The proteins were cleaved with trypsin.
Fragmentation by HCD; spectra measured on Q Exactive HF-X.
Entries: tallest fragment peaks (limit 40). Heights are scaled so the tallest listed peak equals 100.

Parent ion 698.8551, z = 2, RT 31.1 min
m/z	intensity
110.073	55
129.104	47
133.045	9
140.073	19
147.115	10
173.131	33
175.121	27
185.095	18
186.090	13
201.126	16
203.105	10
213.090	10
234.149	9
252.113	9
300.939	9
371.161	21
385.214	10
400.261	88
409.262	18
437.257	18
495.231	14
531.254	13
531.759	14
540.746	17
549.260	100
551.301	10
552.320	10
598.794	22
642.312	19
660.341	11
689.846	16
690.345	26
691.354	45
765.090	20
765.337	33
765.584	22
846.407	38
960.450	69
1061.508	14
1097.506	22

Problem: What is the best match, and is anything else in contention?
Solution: LSVHNGEEQLDR
Confidence: firm, 99%
Other candidates: none

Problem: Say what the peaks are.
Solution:
110.07 → imm(H)
173.13 → a2
175.12 → y1
201.13 → b2
252.11 → internal HN
409.26 → a4
437.26 → b4
540.75 → y9-NH3^2+
549.26 → y9^2+
551.30 → b5
598.79 → y10^2+
642.31 → y11^2+
660.34 → y5
689.85 → precursor-H2O^2+
690.35 → precursor-NH3^2+
846.41 → y7
960.45 → y8
1097.51 → y9

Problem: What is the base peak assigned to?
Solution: The signal at m/z 549.260 is annotated y9^2+: the last 9 residues (HNGEEQLDR), charge 2+.

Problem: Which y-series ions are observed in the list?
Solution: y1, y5, y7, y8, y9, y10 and y11.

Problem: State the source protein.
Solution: HPr kinase/phosphorylase (hprK, A0AAW9JVU7, Carnobacterium maltaromaticum), residues 16 to 27.

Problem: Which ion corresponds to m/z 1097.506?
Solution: What appears at m/z 1097.506 is y9, namely the last 9 residues (HNGEEQLDR), charge 1+.